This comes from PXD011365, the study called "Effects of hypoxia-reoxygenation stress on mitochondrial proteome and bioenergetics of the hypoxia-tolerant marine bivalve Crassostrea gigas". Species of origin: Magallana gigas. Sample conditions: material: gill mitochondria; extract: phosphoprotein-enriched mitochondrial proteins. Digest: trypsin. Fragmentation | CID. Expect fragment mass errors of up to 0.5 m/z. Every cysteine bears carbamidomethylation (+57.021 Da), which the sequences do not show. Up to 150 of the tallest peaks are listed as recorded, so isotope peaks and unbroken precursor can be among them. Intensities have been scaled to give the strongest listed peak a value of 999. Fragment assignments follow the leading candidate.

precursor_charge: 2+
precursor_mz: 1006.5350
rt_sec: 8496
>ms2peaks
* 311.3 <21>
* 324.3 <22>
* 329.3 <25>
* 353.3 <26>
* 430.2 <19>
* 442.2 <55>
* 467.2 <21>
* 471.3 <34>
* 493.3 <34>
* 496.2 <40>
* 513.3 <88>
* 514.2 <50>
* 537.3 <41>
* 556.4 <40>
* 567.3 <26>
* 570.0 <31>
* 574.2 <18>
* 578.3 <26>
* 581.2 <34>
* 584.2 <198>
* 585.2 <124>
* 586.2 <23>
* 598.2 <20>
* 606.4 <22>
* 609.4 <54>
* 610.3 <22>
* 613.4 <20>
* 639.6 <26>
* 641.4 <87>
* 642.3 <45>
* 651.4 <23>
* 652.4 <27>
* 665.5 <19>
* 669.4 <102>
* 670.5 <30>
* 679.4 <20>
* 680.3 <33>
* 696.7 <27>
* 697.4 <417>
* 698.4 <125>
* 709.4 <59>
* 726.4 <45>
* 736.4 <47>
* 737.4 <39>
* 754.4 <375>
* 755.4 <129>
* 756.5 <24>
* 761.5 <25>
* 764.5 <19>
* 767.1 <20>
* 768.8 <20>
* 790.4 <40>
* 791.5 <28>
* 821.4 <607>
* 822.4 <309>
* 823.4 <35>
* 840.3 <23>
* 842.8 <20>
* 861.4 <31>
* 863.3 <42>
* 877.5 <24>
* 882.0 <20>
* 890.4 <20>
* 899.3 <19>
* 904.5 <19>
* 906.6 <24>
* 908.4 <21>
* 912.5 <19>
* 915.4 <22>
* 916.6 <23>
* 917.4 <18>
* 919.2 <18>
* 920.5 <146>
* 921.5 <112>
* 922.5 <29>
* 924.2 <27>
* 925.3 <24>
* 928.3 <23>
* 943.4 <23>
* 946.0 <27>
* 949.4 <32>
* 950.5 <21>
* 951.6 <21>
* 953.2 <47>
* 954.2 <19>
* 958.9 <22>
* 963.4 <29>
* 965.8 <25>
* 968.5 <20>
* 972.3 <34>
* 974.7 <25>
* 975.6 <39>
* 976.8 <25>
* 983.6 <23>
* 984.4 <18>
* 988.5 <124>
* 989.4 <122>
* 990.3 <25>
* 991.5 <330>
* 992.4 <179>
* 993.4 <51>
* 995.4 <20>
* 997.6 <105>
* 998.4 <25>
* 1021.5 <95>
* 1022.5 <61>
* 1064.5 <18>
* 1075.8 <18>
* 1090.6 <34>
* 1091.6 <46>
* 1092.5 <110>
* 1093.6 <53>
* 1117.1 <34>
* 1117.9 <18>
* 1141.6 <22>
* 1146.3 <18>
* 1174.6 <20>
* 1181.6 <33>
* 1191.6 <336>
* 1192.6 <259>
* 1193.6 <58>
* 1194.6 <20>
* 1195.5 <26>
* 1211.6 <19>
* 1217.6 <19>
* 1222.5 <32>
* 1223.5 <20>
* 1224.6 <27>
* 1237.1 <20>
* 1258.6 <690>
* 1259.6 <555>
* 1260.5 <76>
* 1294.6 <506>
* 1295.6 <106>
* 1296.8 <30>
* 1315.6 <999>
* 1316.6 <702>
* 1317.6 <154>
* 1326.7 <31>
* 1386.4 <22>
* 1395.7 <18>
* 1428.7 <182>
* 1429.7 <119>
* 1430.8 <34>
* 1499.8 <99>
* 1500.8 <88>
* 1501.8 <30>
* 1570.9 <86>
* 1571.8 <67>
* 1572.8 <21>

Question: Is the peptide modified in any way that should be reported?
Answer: None.

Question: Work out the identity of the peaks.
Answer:
mz,ion
609.4,y5
821.4,y7
920.5,y8
991.5,y9
1258.6,y12
1315.6,y13
1428.7,y14
1499.8,y15
1570.9,y16
442.2,b4
513.3,b5
584.2,b6
697.4,b7
754.4,b8
1021.5,b11
1092.5,b12
1191.6,b13
679.4,b7-H2O
736.4,b8-H2O
669.4,a7
726.4,a8
997.6,precursor-H2O^2
610.3,y5 iso1
698.4,b7 iso1
755.4,b8 iso1
822.4,y7 iso1
992.4,y9 iso1
1022.5,b11 iso1
1093.6,b12 iso1
1192.6,b13 iso1
1259.6,y12 iso1
1316.6,y13 iso1
1429.7,y14 iso1
1500.8,y15 iso1
1571.8,y16 iso1

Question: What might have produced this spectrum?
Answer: {"CPALAAIGPAVAVPDYASLR": "99%"}

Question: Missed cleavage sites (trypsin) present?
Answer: No missed sites.

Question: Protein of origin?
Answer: Mitochondrial-processing peptidase subunit beta (A0A8W8LKQ2), residues 451 to 470; number of other genes with the same peptide: 9.

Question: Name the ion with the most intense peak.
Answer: mz=1315.6; ion=y13; description=the last 13 residues (GPAVAVPDYASLR), charge 1+